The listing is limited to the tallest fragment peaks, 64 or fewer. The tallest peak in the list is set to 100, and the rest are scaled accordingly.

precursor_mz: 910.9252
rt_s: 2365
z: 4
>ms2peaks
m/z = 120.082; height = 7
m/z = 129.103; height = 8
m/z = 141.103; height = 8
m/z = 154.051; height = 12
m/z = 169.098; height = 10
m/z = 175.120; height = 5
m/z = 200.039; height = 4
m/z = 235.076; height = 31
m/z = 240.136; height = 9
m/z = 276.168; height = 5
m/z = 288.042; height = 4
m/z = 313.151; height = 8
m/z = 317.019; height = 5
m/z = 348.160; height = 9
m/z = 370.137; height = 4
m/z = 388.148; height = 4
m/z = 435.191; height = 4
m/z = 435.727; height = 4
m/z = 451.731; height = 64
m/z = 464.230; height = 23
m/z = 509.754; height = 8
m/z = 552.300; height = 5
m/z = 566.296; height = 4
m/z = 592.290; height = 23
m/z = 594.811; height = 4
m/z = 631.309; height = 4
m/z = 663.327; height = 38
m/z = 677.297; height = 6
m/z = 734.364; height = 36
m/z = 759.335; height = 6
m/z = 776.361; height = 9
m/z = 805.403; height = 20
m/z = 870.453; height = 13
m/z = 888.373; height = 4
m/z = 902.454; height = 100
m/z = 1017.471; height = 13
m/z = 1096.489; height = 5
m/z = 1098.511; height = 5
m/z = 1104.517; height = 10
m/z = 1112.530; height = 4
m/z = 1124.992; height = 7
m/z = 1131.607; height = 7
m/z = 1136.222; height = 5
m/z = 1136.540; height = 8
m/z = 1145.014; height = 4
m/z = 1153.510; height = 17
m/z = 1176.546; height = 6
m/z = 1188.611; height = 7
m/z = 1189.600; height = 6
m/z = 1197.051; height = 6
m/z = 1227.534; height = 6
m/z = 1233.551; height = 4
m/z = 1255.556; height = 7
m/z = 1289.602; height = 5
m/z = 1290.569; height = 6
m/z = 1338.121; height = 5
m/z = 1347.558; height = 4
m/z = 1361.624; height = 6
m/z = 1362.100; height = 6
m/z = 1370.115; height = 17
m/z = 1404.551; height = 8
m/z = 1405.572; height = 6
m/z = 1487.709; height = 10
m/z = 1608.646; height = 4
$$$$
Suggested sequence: SM(+15.99)ISNQVKNLGFGGGSEENKEEGGASDPAAAQGMTR, near certain, 99%
Error: +5.1 ppm
Intensity explained: 74%
Source protein: Complexin-4 (CPLX4, Q7Z7G2)
Residues: 7-42
Taxon: Homo sapiens
Observed mass: 3639.672 Da
Residues whose order the peaks leave open: S1-M2, N5-Q6, K8-N9, G15-E22, G23-A25, G33-M34
Fragment annotation:
175.120: y1
276.168: y2
464.230: y4
592.290: y5
663.327: y6
734.364: y7
805.403: y8
902.454: y9
451.731: y9(2+)
1017.471: y10
1104.517: y11
1289.602: y14
1096.489: y22(2+)
1124.992: y23(2+)
1153.510: y24(2+)
1255.556: y26(2+)
1098.511: y33(3+)
235.076: b2
348.160: b3
435.191: b4
677.297: b6
776.361: b7
509.754: b9(2+)
566.296: b10(2+)
1188.611: b11
594.811: b11(2+)
1176.546: b22(2+)
1370.115: b27(2+)
759.335: b7-NH3
141.103: PA-CO internal
169.098: PA internal
240.136: PAA internal
120.082: Imm-F

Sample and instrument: Source species: Homo sapiens. Digest: trypsin. The data were collected using HCD fragmentation.